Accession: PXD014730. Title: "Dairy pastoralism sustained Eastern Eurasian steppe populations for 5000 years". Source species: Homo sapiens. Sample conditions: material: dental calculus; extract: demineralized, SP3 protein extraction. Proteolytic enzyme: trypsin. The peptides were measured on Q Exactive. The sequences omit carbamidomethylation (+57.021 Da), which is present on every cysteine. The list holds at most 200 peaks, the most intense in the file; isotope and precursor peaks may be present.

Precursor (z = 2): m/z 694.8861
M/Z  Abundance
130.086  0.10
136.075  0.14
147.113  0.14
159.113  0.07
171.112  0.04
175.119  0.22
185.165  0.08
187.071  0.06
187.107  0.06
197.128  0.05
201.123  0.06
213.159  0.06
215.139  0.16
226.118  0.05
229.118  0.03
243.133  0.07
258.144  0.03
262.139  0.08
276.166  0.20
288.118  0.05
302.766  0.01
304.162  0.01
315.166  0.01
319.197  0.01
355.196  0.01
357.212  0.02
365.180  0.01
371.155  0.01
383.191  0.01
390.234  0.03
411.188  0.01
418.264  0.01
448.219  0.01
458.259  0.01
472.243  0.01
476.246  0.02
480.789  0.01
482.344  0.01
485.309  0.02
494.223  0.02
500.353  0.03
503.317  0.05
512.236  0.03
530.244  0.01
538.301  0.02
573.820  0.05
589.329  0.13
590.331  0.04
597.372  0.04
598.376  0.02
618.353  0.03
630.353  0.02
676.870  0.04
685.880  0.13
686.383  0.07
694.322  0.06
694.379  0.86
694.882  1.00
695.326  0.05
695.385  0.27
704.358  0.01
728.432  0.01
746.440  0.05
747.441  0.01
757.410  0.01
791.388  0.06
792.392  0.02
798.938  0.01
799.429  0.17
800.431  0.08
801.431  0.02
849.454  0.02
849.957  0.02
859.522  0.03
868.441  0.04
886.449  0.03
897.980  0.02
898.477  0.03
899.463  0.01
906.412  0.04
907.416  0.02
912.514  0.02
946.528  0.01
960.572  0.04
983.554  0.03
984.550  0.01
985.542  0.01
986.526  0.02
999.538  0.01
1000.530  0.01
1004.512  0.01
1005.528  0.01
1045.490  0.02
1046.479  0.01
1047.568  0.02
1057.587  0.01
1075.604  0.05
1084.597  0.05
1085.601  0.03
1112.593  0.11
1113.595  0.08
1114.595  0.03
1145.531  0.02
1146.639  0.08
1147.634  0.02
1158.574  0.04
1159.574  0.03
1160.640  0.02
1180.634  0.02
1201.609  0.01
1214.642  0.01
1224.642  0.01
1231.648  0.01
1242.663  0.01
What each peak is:
147.11	y1
262.14	y2
390.23	y3
503.32	y4
746.44	y6
859.52	y7
960.57	y8
480.79	y8++
1075.60	y9
538.30	y9++
1146.64	y10
573.82	y10++
243.13	b2
530.24	b5
886.45	b8
999.54	b9
1242.66	b11
130.09	y1-NH3
485.31	y4-H2O
728.43	y6-H2O
1057.59	y9-H2O
411.19	b4-H2O
512.24	b5-H2O
868.44	b8-H2O
1224.64	b11-H2O
215.14	a2
685.88	precursor-H2O++
694.88	precursor++
288.12	int. AN(deam)T
357.21	int. IKN(deam)
458.26	int. N(deam)TIK
686.38	precursor-H2O++ M+1
695.39	precursor++ M+1
747.44	y6 M+1
1147.63	y10 M+1
First choice: ELAN(deam)TIKN(deam)IKDK (prob. 99%)
Formula: C60H105N15O22; Precursor error: +1.3 ppm; Share of listed intensity explained: 42%; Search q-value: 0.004; Observed mass: 1387.758 Da; Order taken from the database: E1-L2, K7-N8